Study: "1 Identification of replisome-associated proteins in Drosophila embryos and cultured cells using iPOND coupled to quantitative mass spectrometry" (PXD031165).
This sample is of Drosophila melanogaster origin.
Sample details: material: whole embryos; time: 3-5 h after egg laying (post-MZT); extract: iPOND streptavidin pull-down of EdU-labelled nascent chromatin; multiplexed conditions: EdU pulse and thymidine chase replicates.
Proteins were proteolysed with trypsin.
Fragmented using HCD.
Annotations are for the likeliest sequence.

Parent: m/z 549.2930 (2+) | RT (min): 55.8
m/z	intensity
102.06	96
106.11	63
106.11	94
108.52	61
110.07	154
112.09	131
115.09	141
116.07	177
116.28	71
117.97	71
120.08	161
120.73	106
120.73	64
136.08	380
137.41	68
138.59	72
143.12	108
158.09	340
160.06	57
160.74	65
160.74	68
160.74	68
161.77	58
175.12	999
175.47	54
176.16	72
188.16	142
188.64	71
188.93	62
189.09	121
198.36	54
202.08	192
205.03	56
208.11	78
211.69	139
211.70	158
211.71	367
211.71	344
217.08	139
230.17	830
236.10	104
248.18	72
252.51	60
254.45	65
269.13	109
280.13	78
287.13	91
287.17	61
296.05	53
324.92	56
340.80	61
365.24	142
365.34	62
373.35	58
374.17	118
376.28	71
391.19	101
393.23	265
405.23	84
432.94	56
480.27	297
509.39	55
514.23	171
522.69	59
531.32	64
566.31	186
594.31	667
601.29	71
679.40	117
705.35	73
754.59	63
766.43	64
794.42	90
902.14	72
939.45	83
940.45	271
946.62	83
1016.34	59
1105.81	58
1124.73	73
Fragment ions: 175.12 is y1+ +R; 391.19 is y3+ +SE; 705.35 is y6+ +SNI; 393.23 is b1+ +(tmt)-Y; 480.27 is b2+ +S; 594.31 is b3+ +N; 794.42 is b5+ +IS; 158.09 is y1-NH3+; 287.13 is y2-NH3+; 374.17 is y3-NH3+; 601.29 is y5-NH3+; 365.24 is a1+; 566.31 is a3+; 766.43 is a5+; 102.06 is imm(E); 112.09 is imm(R-NH3); 136.08 is imm(Y); 230.17 is tag ion
Possible peptides:
- (tmt)-YSNISER, 98%
Modified residues: a TMT 6/10/11-plex tag on the N-terminus
Theoretical neutral mass: 1096.5716 Da
Matched intensity: 45%
Organism: Drosophila melanogaster
Order not shown by the fragments: none